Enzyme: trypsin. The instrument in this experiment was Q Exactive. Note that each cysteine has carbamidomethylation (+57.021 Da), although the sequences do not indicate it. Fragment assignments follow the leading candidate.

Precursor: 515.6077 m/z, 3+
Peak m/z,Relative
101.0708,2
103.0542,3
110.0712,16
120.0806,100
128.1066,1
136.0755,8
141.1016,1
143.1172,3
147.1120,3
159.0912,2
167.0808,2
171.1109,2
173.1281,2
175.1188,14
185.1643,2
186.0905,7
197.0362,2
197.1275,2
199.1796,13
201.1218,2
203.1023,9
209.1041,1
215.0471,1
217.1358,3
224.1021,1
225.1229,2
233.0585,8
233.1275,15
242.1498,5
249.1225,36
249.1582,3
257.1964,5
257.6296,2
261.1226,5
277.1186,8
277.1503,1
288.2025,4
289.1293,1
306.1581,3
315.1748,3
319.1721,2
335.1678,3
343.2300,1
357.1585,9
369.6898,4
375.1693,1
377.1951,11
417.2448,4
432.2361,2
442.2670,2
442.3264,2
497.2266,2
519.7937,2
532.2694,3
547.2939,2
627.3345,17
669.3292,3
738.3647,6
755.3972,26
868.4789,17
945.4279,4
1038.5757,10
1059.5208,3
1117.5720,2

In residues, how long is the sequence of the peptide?
It contains 12 residues.

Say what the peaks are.
| m/z | ion |
|---|---|
| 175.12 | y1 +R |
| 288.20 | y2 +L |
| 417.24 | y3 +E |
| 532.27 | y4 +D |
| 669.33 | y5 +H |
| 335.17 | y5^2+ |
| 199.18 | a2 |
| 110.07 | imm. H |
| 120.08 | imm. F |
| 136.08 | imm. Y |

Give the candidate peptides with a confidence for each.
1) LLPYLFEHDELR	very strong

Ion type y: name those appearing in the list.
y1, y2, y3, y4 and y5.

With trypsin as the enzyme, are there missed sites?
Missed sites: 0.

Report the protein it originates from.
LD-carboxypeptidase (HMPREF9195_01464, A0AA87TET6, Treponema medium), residues 87 to 98.

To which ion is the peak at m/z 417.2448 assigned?
The annotation at m/z 417.2448 is y3, which stands for the last 3 residues (ELR), charge 1+.